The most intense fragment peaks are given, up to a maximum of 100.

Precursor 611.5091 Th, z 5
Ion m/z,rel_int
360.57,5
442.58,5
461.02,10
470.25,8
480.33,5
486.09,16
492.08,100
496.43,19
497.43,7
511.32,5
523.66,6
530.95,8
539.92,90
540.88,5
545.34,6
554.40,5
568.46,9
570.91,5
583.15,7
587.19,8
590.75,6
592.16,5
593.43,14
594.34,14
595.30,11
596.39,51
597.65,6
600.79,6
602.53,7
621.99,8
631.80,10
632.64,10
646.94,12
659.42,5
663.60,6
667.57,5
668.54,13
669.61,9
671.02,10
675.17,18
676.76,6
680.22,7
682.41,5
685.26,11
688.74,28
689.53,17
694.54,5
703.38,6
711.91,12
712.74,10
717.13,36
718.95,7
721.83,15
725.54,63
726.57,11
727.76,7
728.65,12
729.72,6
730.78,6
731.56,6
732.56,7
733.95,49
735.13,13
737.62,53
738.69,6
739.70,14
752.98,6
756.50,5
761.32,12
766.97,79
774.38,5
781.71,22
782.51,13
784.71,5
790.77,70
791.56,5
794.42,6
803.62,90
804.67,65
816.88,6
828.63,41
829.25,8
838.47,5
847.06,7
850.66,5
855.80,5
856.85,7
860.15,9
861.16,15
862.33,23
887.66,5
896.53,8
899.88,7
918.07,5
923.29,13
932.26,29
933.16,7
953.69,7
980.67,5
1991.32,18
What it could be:
1. VADALTNAVAH[Carbamidomethyl]VDDMPNALSALSDLHAHK - 65%
2. VADALTNAVAHVD[Carbamidomethyl]DMPNALSALSDLHAHK - 5%
The doubt is over which residue is modified.
Measured neutral mass: 3052.509 Da
Marked peaks (first sequence):
461.02 y8²⁺
470.25 b5
492.08 y4 or y14³⁺
496.43 y9²⁺
539.92 y10²⁺
596.39 y11²⁺
631.80 y12²⁺
685.26 b7
703.38 y6-NH3
725.54 b14²⁺
733.95 y20³⁺
737.62 y14²⁺
756.50 b8
766.97 y21³⁺
790.77 b15²⁺ or y22³⁺
828.63 y23³⁺
838.47 b9-NH3
862.33 y24³⁺
896.53 b17²⁺
932.26 b18²⁺

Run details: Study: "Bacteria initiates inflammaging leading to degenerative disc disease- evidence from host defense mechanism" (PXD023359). Organism: Homo sapiens. The proteins had been digested by trypsin. MS/MS on LTQ Orbitrap Velos, fragmentation by CID. MS2 resolution: low (0.5 m/z tolerance).